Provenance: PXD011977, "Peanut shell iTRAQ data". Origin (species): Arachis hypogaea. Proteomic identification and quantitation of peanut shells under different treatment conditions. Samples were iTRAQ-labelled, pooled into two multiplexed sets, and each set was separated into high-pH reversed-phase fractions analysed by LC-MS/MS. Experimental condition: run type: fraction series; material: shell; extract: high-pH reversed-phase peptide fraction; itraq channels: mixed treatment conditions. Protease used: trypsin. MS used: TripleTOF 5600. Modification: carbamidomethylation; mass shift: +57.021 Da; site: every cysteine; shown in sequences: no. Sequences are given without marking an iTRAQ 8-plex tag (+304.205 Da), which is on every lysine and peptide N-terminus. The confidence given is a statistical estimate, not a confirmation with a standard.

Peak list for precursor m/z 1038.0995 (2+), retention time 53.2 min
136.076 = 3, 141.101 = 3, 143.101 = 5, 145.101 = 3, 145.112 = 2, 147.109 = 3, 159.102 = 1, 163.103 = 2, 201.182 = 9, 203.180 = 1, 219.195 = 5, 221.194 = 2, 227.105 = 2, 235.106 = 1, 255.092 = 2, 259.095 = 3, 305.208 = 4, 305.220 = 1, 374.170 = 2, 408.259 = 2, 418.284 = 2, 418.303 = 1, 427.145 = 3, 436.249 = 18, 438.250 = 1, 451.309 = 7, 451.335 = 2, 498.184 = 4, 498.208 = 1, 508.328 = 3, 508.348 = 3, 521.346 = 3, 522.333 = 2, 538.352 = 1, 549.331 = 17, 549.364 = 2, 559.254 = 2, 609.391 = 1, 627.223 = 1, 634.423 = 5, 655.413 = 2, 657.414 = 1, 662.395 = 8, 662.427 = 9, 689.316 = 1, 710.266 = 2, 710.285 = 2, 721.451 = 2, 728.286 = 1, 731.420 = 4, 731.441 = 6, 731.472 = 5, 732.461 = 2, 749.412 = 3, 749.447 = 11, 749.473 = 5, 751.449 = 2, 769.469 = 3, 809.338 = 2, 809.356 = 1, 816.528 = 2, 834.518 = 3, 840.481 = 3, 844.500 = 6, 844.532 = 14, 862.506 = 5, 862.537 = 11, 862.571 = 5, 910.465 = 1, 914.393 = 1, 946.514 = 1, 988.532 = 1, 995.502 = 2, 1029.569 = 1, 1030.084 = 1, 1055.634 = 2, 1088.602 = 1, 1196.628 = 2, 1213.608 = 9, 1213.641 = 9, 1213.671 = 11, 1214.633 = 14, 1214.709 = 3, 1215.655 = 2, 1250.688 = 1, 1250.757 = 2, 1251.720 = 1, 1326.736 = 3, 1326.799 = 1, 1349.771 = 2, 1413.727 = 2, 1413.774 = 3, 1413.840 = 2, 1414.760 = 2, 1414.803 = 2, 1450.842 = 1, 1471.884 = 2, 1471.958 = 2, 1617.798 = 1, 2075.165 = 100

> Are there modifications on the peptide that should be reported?
No reportable modification.

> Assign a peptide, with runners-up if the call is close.
* MLLSIPEFANFGK	99%

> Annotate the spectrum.
PEF internal at 374.17, a1 at 408.26, b1 at 436.25, y2 at 508.35, a2 at 521.35, b2 at 549.33, PEFAN internal at 559.25, a3 at 634.42, y3 at 655.41, b3 at 662.43, b4-H2O at 731.44, b4 at 749.45, y5 at 840.48, b5-H2O at 844.53, b5 at 862.54, precursor-NH3^2 at 1029.57, y8-NH3 at 1196.63, y8 at 1213.64, y9 at 1326.74, y10 at 1413.77

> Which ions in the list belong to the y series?
y2, y3, y5, y8, y9 and y10.